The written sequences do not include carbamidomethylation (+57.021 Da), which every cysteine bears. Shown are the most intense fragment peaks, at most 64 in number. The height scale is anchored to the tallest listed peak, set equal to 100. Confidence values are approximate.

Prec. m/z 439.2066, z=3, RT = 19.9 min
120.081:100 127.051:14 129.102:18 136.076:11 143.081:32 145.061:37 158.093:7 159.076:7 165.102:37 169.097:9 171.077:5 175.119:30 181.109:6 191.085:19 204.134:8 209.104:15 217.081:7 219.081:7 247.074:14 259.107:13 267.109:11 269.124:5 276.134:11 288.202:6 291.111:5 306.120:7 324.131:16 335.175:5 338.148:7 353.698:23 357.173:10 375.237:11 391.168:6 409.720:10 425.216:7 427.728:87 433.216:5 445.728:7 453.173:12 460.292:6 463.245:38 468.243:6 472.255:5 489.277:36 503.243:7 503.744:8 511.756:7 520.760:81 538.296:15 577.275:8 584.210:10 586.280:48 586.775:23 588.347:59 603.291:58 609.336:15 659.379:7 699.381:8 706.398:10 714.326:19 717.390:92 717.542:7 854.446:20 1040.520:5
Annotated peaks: 175.119 is y1; 288.202 is y2; 375.237 is y3; 489.277 is y4; 588.347 is y5; 717.390 is y6; 854.446 is y7; 427.728 is y7++; 463.245 is y8++; 1040.520 is y9; 520.760 is y9++; 586.280 is y10++; 145.061 is b2; 158.093 is y1-NH3; 472.255 is y4-NH3; 699.381 is y6-H2O; 511.756 is y9-H2O++; 577.275 is y10-H2O++; 127.051 is b2-H2O; 291.111 is b6-H2O++; 181.109 is AH-CO internal; 191.085 is SM-CO internal; 209.104 is AH internal; 219.081 is SM internal; 247.074 is MD internal; 267.109 is HE internal; 324.131 is DAH internal; 338.148 is AHE internal; 453.173 is DAHE internal
Ranking: {"GSMDAHEVNSLR": 0.99}
Modified residues: none; Molecular formula: C52H86N18O20S; Cleavages seen: 10 of 11; From protein: Probable protease SohB (sohB, P0AG14); Location: 110-121

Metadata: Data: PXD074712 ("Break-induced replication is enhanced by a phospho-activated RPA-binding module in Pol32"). Species listed for the study: Escherichia coli and Saccharomyces cerevisiae. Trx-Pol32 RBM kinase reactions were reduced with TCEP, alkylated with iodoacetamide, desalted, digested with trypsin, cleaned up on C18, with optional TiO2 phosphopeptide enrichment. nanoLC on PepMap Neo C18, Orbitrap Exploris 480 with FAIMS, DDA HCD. Enzyme used for proteolysis: trypsin. Peptides were fragmented with HCD and the spectra were recorded on Orbitrap Exploris 480.